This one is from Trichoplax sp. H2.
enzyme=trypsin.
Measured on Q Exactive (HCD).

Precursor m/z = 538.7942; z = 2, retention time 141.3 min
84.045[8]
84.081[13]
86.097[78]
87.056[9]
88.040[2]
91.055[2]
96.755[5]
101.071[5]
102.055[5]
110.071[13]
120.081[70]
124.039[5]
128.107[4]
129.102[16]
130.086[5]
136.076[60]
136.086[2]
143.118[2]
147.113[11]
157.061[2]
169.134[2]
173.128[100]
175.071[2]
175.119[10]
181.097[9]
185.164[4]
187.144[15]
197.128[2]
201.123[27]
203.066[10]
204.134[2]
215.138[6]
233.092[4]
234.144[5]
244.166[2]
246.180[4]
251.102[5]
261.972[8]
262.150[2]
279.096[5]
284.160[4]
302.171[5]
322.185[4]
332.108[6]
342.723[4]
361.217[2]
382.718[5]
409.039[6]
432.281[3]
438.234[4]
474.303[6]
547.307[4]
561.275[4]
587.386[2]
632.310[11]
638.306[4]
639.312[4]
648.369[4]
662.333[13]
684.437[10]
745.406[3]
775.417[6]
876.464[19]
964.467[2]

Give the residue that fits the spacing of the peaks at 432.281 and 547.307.
Between the peaks lies a gap of 115.026, matching aspartate (D), for which the residue mass is 115.027.

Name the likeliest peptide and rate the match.
SITLDDSVVK
Reliability: 99%
Runners-up: -

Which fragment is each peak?
84.081 = immonium K-NH3, 86.097 = immonium L/I, 88.040 = immonium D, 129.102 = y1-H2O, 130.086 = y1-NH3, 147.113 = y1, 173.128 = a2, 175.071 = DS-CO internal, 187.144 = IT-CO internal, 197.128 = IT-H2O internal, 201.123 = b2, 203.066 = DS internal, 215.138 = IT internal, 246.180 = y2, 284.160 = b3-H2O, 302.171 = b3, 432.281 = y4, 547.307 = y5, 662.333 = y6, 775.417 = y7, 876.464 = y8